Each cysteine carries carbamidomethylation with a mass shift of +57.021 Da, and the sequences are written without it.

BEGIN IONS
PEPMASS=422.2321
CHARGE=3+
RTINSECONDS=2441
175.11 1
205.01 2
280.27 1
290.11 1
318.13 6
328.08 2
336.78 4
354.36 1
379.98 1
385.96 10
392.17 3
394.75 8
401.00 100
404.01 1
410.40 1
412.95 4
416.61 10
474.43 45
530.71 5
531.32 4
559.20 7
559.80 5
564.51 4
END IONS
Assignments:
- 336.78: y5^2
- 401.00: y6^2
- 474.43: y7^2
- 530.71: y8^2
- 559.80: y9^2
- 318.13: b3
- 416.61: precursor-H2O^3
Likeliest peptide: M[+15.9949]GIFQLLRDR
Probability: 0.99
Alternatives: nothing close
Formula: C55H93N17O15S
Calculated monoisotopic mass: 1263.6758 Da
Error: -1.0 ppm
Bond coverage: 5 of 9
Observed mass: 1263.674 Da
Stretches of unproven order: L6-R10

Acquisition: Sample conditions: run type: standard; material: synthetic tryptic peptide pool. These are CID spectra acquired on Orbitrap Fusion ETD. Low-resolution MS/MS; allow 0.5 m/z on fragment masses. Origin: chemical peptide synthesis.